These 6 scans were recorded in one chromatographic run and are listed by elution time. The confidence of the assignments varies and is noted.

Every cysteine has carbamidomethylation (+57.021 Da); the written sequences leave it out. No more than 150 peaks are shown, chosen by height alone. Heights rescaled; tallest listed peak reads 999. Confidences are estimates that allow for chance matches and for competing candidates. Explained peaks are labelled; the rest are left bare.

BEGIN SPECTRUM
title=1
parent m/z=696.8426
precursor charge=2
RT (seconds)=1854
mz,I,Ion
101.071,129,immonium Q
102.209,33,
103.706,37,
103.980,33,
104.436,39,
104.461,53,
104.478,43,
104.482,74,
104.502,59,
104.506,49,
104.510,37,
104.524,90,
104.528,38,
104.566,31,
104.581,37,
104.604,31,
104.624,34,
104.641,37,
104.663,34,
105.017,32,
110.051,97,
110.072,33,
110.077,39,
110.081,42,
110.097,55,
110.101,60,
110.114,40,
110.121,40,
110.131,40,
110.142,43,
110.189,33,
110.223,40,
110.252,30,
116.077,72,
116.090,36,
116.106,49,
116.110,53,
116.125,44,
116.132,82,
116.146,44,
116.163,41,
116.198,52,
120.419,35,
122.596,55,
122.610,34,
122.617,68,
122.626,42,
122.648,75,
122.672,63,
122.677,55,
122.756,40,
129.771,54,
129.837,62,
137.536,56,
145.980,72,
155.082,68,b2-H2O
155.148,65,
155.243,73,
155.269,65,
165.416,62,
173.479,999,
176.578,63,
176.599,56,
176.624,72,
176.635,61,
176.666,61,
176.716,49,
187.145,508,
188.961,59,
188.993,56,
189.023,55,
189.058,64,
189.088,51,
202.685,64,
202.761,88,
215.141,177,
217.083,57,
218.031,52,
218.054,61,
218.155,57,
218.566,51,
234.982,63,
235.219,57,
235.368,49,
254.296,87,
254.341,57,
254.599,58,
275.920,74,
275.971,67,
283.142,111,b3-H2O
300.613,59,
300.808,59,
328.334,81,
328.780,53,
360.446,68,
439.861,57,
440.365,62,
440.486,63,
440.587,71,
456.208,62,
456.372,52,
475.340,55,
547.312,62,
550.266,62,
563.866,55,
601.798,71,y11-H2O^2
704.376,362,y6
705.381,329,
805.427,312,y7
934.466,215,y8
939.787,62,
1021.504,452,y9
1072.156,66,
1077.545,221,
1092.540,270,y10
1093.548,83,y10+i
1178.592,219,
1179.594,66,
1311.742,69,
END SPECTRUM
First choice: ATQASETPEGFVR [very likely]
Probably mixed in: TLTGTDVSATAVEK (2+, m/z 696.86): 215.141 (b2), 547.312 (y5), 705.381 (y7), 1077.545 (y11), 1178.592 (y12)

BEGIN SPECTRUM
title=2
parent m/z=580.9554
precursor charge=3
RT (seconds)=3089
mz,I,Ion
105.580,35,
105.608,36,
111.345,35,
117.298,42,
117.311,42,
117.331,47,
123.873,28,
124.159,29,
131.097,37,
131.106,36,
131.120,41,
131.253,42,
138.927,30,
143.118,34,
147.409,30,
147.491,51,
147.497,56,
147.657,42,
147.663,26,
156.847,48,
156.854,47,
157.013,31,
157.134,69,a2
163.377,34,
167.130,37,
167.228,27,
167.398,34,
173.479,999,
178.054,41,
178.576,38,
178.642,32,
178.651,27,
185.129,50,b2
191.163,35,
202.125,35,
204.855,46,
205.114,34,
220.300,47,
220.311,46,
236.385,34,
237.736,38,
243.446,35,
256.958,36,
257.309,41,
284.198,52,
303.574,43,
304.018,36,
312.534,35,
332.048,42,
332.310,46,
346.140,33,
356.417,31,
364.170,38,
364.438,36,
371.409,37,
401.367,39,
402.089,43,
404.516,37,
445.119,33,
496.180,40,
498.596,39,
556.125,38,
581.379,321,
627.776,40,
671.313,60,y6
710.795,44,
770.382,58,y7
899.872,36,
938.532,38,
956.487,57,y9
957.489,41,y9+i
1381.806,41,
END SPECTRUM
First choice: LASDGQGGVSVVSNHADK [toss-up]

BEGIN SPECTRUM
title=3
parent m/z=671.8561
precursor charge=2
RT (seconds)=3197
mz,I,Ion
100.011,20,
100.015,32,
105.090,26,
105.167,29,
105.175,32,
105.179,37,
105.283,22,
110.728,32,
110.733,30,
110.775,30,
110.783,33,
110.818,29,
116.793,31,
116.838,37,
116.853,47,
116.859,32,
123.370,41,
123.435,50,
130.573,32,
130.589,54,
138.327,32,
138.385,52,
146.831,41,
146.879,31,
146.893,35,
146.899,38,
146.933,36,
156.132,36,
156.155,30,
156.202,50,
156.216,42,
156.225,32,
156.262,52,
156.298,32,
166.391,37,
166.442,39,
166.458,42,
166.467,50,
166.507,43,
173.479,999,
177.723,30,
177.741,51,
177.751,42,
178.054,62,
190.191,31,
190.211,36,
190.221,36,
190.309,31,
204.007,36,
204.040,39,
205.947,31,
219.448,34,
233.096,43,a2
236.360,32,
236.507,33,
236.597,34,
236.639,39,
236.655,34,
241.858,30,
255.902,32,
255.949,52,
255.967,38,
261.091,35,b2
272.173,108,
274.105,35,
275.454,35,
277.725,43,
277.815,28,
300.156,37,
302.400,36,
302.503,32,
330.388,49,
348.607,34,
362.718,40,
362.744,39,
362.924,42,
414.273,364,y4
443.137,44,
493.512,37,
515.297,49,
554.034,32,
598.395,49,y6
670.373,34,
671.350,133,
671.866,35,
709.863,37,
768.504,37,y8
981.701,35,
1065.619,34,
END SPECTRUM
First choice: EMANEGLAIPAVK [very likely]

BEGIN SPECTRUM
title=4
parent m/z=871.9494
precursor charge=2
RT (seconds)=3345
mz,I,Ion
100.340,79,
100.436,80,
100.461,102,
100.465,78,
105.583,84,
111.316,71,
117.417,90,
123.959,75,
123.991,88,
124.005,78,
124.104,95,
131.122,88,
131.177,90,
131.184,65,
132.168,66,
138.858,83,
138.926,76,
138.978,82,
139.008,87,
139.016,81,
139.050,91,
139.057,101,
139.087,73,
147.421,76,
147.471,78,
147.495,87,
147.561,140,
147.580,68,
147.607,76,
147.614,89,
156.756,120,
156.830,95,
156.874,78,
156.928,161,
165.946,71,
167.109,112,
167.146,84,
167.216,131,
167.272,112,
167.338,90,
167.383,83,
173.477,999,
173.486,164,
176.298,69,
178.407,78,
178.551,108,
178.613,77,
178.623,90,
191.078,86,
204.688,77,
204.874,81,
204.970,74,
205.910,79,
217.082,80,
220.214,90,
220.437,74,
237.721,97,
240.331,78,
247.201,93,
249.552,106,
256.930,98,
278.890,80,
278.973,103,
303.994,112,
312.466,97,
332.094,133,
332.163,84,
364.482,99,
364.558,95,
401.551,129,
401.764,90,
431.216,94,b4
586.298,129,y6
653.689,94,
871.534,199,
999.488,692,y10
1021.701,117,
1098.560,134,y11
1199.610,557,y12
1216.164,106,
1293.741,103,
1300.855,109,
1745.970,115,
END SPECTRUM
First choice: LTDTITVAINDGEGPAR [very likely]

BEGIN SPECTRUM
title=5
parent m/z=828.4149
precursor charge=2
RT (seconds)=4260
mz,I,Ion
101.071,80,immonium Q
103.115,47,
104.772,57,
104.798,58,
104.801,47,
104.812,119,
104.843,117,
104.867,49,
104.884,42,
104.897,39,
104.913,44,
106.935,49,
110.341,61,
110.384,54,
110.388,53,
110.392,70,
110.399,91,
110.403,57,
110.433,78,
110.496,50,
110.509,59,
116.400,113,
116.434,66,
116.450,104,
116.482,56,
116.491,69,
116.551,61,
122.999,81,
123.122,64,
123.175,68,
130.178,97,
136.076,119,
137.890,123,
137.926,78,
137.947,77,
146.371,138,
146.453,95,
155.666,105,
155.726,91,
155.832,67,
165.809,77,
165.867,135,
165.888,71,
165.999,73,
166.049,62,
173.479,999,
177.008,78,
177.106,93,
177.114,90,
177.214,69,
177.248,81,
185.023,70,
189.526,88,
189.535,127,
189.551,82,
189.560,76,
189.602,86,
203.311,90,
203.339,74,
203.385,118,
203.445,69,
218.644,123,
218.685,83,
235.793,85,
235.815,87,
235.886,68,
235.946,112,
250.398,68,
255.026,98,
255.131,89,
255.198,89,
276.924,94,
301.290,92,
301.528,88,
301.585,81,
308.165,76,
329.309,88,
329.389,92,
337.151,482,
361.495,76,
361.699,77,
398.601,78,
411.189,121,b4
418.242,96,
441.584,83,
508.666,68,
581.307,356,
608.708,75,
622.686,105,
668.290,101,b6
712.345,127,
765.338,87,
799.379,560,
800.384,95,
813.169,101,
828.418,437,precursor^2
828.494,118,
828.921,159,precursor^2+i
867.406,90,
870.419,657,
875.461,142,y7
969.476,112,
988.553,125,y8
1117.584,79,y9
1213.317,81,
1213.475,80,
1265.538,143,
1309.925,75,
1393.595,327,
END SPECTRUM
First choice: [Gln->pyro-Glu]-QGIEQELNDLETRK [very likely]

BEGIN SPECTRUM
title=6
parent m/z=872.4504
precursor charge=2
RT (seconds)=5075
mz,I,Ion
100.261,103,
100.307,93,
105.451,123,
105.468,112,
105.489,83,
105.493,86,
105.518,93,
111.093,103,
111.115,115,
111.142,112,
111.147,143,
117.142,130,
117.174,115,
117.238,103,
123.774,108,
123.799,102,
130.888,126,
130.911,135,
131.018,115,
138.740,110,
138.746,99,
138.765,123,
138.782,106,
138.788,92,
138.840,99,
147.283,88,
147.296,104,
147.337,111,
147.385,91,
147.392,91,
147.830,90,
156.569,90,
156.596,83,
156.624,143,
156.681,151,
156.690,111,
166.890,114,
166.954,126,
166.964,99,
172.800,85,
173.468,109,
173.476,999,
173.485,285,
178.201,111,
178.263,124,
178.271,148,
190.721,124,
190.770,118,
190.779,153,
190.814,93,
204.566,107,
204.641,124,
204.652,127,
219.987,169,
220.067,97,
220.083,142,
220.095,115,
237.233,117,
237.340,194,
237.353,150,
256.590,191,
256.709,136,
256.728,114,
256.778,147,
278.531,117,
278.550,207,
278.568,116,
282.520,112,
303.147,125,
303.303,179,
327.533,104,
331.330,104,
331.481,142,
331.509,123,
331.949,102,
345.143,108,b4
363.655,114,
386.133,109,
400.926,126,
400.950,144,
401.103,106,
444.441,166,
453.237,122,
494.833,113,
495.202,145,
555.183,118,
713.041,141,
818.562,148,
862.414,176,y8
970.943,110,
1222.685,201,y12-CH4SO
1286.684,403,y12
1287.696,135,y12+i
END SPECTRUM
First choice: ADGTLPLLTPM[Oxidation]SEVAGR [toss-up]

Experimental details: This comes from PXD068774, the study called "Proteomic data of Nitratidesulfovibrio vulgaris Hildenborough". Biological source: Nitratidesulfovibrio vulgaris str. Hildenborough. Recorded for this sample: strain: Hildenborough DSM 644; material: whole cell pellet; treatment: no sulfamethoxazole; dose: 0 µM; medium: hydrogen, acetate, sulfate; time: day 31, late stationary phase; extract: tryptic digest of crude extract. The sample was digested using trypsin. These are HCD spectra acquired on Orbitrap Fusion.